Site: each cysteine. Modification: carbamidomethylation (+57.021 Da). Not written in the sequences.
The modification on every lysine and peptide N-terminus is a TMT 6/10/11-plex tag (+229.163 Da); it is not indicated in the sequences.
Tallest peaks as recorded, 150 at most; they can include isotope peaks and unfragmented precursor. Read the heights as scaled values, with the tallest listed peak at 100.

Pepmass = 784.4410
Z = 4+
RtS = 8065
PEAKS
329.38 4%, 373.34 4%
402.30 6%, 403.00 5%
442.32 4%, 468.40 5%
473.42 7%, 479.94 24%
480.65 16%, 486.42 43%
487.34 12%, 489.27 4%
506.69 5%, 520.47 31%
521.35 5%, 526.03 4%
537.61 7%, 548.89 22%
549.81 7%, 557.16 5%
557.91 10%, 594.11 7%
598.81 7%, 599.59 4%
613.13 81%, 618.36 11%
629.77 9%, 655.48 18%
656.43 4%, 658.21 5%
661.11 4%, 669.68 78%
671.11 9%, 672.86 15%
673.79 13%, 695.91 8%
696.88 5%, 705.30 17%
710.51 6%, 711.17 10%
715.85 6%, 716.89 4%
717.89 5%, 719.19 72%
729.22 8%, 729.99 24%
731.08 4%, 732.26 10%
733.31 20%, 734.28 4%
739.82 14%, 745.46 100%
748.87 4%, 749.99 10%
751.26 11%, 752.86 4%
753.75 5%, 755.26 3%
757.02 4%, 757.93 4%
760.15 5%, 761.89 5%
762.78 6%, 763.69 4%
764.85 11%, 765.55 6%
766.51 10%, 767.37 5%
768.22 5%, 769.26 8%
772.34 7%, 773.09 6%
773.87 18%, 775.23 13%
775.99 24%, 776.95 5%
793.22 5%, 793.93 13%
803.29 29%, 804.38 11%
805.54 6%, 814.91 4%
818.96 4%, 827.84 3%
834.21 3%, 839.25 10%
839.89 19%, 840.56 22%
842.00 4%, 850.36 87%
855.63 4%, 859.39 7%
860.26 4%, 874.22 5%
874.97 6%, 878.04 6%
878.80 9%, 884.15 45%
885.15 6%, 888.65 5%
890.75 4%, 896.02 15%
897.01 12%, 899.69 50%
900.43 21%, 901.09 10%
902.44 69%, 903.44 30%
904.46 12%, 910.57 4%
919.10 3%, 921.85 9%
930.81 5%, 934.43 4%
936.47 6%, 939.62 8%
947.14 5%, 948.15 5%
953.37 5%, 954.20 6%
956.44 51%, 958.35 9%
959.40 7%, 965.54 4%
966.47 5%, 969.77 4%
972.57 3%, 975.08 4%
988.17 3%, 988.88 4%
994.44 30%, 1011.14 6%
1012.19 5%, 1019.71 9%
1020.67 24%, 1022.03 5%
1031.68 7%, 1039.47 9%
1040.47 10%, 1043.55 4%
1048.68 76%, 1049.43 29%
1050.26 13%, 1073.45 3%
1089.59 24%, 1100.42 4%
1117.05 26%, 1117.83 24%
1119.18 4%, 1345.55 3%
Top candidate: VCENAVHGQLVLQISAIDKDITPR
Estimated confidence: confident, 99%
Elemental formula: C131[13C]8H234N36[15N]2O41S | Calculated monoisotopic mass: 3133.7323 Da | Bond coverage: 16 of 23 | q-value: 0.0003 | Protein match: Cadherin-5 (CDH5, P33151) | Residues: 487-510 | Taxon: Homo sapiens | Measured neutral mass: 3133.735 Da | Order taken from the database: V1-C2, Q13-I14, A16-D18, K19-D20, T22-R24
Peak labels: y3 = 373.34, y6^2 = 479.94, y4 = 486.42, y4 M+1 = 487.34, b2 = 489.27, b7^2 = 520.47, b8^2 = 548.89, b9^2 = 613.13, b3 = 618.36, b10^2 = 669.68, y10^2 = 672.86, b11^2 = 719.19, b4 = 732.26, y18^3 = 745.46, b12-H2O^2 = 766.51, y12^2 = 793.93, b5 = 803.29, b5 M+1 = 804.38, y13^2 = 850.36, b20^3 = 884.15, b14^2 = 896.02, y14^2 = 899.69, b6 = 902.44, b6 M+1 = 903.44, b21^3 = 921.85, b15^2 = 939.62, y15^2 = 956.44, b7 = 1039.47, y17^2 = 1048.68, y18^2 = 1117.05

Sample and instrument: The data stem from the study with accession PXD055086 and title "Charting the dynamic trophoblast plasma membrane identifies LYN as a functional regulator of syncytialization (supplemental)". Sample: Homo sapiens. Sample conditions: extract: streptavidin enrichment of proximity-biotinylated plasma membrane proteins. Protein cleavage by trypsin. Precursors were fragmented using CID; instrument: Orbitrap Fusion Lumos. Expect fragment mass errors of up to 0.5 m/z.